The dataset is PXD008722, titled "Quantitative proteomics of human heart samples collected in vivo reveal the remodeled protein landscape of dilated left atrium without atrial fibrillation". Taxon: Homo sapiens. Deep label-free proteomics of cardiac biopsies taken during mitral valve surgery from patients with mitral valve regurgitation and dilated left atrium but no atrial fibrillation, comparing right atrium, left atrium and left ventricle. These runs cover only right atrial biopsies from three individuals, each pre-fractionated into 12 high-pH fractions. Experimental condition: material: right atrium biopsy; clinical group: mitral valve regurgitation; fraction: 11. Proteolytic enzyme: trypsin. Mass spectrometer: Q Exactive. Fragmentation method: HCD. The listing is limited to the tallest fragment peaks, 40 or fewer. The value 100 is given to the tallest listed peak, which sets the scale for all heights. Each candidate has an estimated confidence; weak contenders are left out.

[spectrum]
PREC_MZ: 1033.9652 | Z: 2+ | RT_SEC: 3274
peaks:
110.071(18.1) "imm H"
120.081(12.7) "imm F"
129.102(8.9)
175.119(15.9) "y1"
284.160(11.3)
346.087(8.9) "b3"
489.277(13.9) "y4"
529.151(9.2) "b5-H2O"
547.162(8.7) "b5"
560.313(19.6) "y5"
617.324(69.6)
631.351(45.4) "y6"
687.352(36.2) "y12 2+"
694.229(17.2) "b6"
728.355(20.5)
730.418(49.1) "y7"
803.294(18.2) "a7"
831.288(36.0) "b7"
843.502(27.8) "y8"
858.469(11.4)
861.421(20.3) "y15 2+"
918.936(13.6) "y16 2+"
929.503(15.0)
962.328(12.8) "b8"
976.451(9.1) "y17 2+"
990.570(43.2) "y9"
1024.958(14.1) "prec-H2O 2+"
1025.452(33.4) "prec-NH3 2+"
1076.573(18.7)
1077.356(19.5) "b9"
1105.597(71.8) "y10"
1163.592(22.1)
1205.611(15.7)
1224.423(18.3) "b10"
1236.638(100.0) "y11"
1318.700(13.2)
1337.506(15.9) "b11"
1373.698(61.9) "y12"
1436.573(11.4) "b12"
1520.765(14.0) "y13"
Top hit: DDDSNFHMDFIVAASNLR
Assignment confidence: confident, 99%
Modified residues: none
Molecular formula: C88H131N25O31S
Calculated mass: 2065.9164 Da
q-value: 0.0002
Source protein: Ubiquitin-like modifier-activating enzyme 1 (UBA1, P22314)
Observed mass: 2065.916 Da
Residues whose order the peaks leave open: S4-N5, S15-L17